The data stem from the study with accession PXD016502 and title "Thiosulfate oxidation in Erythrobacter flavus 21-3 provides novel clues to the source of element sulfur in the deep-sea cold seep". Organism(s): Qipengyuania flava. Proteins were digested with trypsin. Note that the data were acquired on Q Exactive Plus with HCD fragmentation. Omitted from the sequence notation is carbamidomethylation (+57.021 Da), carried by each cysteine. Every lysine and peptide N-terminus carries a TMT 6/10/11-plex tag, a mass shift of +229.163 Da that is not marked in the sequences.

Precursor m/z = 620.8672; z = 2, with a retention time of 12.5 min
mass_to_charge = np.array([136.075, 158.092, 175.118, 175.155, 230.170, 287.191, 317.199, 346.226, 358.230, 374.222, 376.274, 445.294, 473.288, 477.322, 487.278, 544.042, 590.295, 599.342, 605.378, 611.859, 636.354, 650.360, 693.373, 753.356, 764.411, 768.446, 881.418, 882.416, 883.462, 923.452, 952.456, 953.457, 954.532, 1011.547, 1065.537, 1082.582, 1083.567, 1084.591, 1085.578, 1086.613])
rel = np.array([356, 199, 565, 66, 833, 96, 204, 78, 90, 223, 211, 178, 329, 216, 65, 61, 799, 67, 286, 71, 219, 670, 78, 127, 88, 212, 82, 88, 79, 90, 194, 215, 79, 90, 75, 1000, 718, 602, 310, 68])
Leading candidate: GSVYGATK [99%]
Modified residues: only the fixed ones; Chemical formula: C50[13C]8H95N11[15N]2O16; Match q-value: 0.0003; Neutral mass: 1239.720 Da; Residues whose order the peaks leave open: none
Fragment annotation: imm. Y = 136.08, cleaved tag = 230.17, b1 = 287.19, a2 = 346.23, b2 = 374.22, y1 = 376.27, a3 = 445.29, b3 = 473.29, y2 = 477.32, y4 = 605.38, parent-H2O++ = 611.86, b4 = 636.35, b5 = 693.37, b6 = 764.41, y5 = 768.45, y7 = 954.53
Likely also present: STGDYQALR/2 at m/z 620.33, with y1 = 175.12, b4 = 590.30, y5 = 650.36, b5 = 753.36, b6 = 881.42, y8 = 923.45, b7 = 952.46, b8 = 1065.54